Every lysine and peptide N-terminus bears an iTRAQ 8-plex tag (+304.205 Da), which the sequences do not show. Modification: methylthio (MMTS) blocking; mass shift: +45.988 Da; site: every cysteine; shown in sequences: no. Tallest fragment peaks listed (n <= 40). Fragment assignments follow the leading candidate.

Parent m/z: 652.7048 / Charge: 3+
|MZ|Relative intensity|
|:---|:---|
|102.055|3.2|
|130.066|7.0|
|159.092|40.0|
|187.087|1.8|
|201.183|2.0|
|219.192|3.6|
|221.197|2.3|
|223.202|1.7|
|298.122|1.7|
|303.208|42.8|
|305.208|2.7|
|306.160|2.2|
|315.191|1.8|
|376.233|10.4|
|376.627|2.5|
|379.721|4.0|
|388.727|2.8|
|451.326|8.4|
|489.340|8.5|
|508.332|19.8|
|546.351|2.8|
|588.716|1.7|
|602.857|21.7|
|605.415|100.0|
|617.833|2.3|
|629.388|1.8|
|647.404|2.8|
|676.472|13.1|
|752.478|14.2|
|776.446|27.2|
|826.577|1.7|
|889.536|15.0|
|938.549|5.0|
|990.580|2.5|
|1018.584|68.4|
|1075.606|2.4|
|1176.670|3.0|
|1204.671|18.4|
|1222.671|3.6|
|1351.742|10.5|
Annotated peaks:
451.326 y1 +K
508.332 y2 +G
605.415 y3 +P
303.208 y3^2
752.478 y4 +F
938.549 y5 +W
489.340 b2 +AI
546.351 b3 +G
647.404 b4 +T
776.446 b5 +E
889.536 b6 +I
1018.584 b7 +E
1204.671 b8 +W
1351.742 b9 +F
629.388 b4-H2O
990.580 a7
1176.670 a8
102.055 Imm-E
159.092 Imm-W
Proposed peptides: {"AIGTEIEWFPGK": "99%"}
Monoisotopic mass: 1955.0978 Da
Mass error: -2.7 ppm
Bonds covered: 10 of 11
Neutral mass: 1955.093 Da

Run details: The sample originates from Vitis vinifera. The sample: strain: 41B embryogenic cell line; material: nuclei of embryogenic suspension cells; medium: half-strength MS medium with glycerol, maltose and naphthoxyacetic acid; extract: NaCl fraction (nucleosolic proteins); itraq mix: wild type (4 channels) and VvMSA-RNAi (4 channels). The proteins had been digested by trypsin. Spectra from LTQ Orbitrap Velos.